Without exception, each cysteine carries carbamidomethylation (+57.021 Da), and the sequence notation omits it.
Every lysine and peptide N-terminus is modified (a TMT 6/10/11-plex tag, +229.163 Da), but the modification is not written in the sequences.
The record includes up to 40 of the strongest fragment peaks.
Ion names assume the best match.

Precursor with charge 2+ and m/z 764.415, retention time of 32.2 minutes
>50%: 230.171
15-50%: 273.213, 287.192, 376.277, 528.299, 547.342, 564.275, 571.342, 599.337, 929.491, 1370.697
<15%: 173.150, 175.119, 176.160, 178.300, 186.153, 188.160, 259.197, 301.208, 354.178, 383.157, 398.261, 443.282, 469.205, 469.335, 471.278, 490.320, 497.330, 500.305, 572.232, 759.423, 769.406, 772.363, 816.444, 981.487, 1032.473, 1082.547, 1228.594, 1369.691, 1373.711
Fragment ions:
- whole tag, 230.171
- y3, 547.342
- y7, 929.491
- a5, 571.342
- b5, 599.337
- b4, 528.299
- b1, 287.192
- y1, 376.277
- b9, 981.487
- a1, 259.197
- b3, 471.278
- y5, 759.423
- y6, 816.444
- b7, 769.406
- internal-P(ox)GPD, 383.157
- a3, 443.282
- y2, 490.320
- a4, 500.305
Peptide call: GPSGAP(ox)GPDGNK (probable)
Mods: oxidation on P6
Molecular formula: C59[13C]8H108N16[15N]2O22
Share of listed intensity explained: 67%
Cleavages seen: 9 of 11
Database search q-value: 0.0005
Taxon: Mus musculus
Stretches of unproven order: P2-S3, P8-D9

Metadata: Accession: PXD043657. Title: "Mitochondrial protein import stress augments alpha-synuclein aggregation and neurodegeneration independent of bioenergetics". The sample was taken from Mus musculus. Recorded for this sample: material: spinal cord, Triton X-100 insoluble fraction; extract: 0.5% Triton X-100 insoluble fraction. Proteolysis was carried out with trypsin. Acquired on Orbitrap Fusion Lumos.